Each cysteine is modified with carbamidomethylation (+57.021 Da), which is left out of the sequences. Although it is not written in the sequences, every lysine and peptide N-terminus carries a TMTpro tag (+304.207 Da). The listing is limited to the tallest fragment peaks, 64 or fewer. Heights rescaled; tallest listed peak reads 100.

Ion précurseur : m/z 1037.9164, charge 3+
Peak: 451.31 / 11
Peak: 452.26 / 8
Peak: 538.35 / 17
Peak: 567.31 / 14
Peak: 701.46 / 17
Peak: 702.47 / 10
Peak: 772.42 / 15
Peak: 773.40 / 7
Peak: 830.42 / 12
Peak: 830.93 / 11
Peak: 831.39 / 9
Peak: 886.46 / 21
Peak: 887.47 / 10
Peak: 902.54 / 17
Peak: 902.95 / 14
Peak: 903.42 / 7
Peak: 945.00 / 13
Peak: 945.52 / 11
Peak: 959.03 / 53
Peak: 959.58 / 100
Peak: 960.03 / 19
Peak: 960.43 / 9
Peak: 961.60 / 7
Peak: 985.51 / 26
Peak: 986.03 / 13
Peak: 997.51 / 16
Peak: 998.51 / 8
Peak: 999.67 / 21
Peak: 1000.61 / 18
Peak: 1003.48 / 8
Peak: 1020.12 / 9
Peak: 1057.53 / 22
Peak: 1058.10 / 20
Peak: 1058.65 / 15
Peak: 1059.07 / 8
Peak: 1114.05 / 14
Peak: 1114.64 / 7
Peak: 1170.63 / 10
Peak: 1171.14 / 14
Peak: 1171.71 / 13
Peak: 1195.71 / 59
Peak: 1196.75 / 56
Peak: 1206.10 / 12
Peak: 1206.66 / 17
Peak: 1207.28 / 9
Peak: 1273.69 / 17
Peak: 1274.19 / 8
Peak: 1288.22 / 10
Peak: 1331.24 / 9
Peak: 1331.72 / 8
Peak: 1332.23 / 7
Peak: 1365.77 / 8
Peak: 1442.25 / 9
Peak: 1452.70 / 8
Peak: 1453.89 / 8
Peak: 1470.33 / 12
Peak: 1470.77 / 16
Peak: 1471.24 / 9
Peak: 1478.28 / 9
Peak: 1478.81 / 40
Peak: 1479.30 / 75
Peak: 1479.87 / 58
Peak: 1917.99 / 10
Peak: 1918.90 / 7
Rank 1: FDITTDKTESGLPVLNAYSK - secure, 99%
Modifications: only the fixed ones
Chemical formula: C122[13C]21H230N26[15N]6O43
Calculated mass: 3110.7321 Da
Precursor mass error: -1.5 ppm
Share of listed intensity explained: 42%
Bonds covered: 13 of 19
Source protein: Aminopeptidase N (KY5_7107c, A0A291QL00)
Location: 226-245
Protein's organism: Streptomyces formicae
Identified fragments: 451.31 y1, 452.26 b1, 538.35 y2, 567.31 b2, 701.46 y3, 702.47 y3 M+1, 772.42 y4, 773.40 y4 M+1, 830.42 b9^2, 886.46 y5, 887.47 y5 M+1, 902.54 b11^2, 959.03 b12^2, 997.51 b6, 998.51 b6 M+1, 999.67 y6, 1058.10 y14^2, 1114.05 b15^2, 1171.14 b16^2, 1195.71 y8, 1196.75 y8 M+1, 1206.66 b17^2, 1273.69 y18^2, 1365.77 y10, 1452.70 y11, 1453.89 y11 M+1

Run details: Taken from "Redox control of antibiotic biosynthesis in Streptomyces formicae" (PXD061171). Sample: Streptomyces formicae. Conditions of this sample: material: whole-cell biomass; medium: SFM agar; time: 5 days growth. The proteins were cleaved with trypsin. Data were collected with CID fragmentation on Orbitrap Eclipse. Low-resolution MS/MS; allow 0.5 m/z on fragment masses.